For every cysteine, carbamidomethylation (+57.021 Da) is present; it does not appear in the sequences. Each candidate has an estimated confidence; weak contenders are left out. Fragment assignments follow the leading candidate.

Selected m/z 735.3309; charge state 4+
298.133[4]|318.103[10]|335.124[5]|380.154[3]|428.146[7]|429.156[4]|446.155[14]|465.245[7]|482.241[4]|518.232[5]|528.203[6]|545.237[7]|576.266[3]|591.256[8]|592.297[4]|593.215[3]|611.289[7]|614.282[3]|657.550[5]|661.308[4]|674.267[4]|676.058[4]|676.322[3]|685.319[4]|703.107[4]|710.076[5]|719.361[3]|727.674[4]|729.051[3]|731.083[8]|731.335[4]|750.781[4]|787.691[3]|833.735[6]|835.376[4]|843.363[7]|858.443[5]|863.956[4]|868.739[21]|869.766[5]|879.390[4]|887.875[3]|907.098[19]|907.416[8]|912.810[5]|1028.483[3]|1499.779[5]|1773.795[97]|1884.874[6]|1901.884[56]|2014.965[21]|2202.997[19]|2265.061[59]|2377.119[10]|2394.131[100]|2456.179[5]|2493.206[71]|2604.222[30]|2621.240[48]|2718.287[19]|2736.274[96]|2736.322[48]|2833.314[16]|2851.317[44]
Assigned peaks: 482.241 is y4; 611.289 is y5; 685.319 is y11(2+); 1773.795 is y15; 1901.884 is y16; 2014.965 is y17; 2265.061 is y19; 2394.131 is y20; 2493.206 is y21; 2621.240 is y22; 2736.274 is y23; 2851.317 is y24; 446.155 is b4; 545.237 is b5; 674.267 is b6; 1884.874 is y16-NH3; 2377.119 is y20-NH3; 2604.222 is y22-NH3; 2718.287 is y23-H2O; 2833.314 is y24-H2O; 428.146 is b4-H2O; 528.203 is b5-NH3; 731.083 is prec-NH3(4+); 731.335 is prec-NH3(4+) isotope
Likeliest peptide: SDDQVESYIKPSYGRSEEQEEGSYR
Match probability: 90%
Not ruled out: n/a
Modified residues: none
Intensity explained: 73%
Protein: Uncharacterized protein At5g39570 (At5g39570, Q9FKA5)
Protein's organism: Arabidopsis thaliana
Observed mass: 2937.294 Da
Residues the ladder does not order: S7-Y8, P11-G14, R15-E20, G22-R25

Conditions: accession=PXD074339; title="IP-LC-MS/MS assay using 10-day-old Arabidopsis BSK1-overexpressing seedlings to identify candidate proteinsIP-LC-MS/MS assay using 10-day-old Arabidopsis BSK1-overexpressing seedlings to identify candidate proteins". The sample derives from Arabidopsis thaliana. Experimental condition: material: seedlings; time: 10 days; extract: anti-GFP immunoprecipitation. For digestion, trypsin was used. Note that the data were acquired on timsTOF Pro with CID fragmentation.